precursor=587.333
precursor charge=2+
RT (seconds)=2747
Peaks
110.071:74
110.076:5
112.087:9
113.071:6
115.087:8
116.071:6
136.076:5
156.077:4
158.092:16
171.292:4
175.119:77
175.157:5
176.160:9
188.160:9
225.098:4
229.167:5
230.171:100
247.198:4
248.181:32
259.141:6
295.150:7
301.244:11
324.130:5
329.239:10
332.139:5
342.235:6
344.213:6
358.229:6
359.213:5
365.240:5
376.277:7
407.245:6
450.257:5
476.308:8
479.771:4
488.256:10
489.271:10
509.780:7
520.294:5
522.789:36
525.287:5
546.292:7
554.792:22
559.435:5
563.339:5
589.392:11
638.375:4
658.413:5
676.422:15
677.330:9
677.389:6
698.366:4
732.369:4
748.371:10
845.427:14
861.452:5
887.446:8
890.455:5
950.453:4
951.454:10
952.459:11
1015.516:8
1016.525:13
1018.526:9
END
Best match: [+229.1629]-VFLSHADR, 0.95
Share of listed intensity explained: 48%; Bond coverage: 6 of 7; From protein: Cyclin-dependent kinase 8 (CDK8, P49336); Observed mass: 1172.651 Da; Order not shown by the fragments: A6-D7
Peak annotations: cleaved tag at 230.171; y1 at 175.119; imm(H) at 110.071; y1-17 at 158.092; b4 at 676.422; y7 at 845.427; b3 at 589.392; a1 at 301.244; b1 at 329.239; imm(R-17) at 112.087; b2 at 476.308; b5(2+) at 407.245; b4-18 at 658.413; int(HAD) at 324.130

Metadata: In terms of species, the sample is from Homo sapiens. Sample details: strain: HUDEP2; material: cells; mixed conditions: wild type and HBB knockout. The enzyme used for digestion was trypsin. The fragmentation method was HCD, and the measurements were made on LTQ Orbitrap.